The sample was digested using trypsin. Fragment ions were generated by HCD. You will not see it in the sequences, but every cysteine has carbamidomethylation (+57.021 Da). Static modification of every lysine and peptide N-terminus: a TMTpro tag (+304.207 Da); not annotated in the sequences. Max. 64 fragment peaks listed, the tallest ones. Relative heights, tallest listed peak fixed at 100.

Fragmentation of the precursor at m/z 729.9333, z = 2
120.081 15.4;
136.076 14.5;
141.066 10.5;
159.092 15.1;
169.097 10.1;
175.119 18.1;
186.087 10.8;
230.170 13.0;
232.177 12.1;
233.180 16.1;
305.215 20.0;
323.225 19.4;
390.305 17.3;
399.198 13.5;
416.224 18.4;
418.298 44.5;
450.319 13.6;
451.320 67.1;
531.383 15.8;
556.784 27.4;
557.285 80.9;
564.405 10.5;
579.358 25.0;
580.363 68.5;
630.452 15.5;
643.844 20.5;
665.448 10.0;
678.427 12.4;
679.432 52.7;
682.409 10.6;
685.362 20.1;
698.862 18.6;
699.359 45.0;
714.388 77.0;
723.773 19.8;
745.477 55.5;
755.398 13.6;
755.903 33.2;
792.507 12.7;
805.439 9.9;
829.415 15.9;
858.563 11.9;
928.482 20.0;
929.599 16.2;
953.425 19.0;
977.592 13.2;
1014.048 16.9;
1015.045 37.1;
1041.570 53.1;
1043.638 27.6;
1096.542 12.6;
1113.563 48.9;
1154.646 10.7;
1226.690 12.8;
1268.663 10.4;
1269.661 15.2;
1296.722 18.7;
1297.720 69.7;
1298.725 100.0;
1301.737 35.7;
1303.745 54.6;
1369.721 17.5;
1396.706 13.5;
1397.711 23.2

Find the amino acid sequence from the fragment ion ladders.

The uncharged mass of the precursor at m/z 729.9333 (2+) is 1457.852 Da.

y series (read from the C-terminus; start 19.018, water plus a proton):
y1 175.119: +156.101 = R
y ion 416.224: +241.105 = an unassigned stretch
y ion 714.388: +298.164 = an unassigned stretch
y ion 829.415: +115.027 = D
y ion 928.482: +99.067 = V
y ion 1041.570: +113.088 = L/I
What remains between the final y ion and the whole peptide (MH+)? 417.29 = L/I with the terminal +304.21

From a start of one proton (1.007), the b ions read from the N-terminal end:
b1 418.298: +417.291 = L/I with the terminal +304.21
b2 531.383: +113.085 = L/I
b3 630.452: +99.069 = V
b4 745.477: +115.025 = D
b5 858.563: +113.086 = L/I
b6 929.599: +71.036 = A
b7 1043.638: +114.039 = N

From these steps alone: LLVDLAN{241.105}R. L = Leu or Ile.

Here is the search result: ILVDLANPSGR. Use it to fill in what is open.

241.105: PSG, 241.106 by calculation
Calculated mass 1457.853 Da; observed 1457.852 Da.

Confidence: firm, 99%
Annotation:
175.119,y1
416.224,y4
714.388,y7
829.415,y8
928.482,y9
1041.570,y10
418.298,b1
531.383,b2
630.452,b3
745.477,b4
858.563,b5
929.599,b6
1043.638,b7
399.198,y4-17
390.305,a1
305.215,intact tag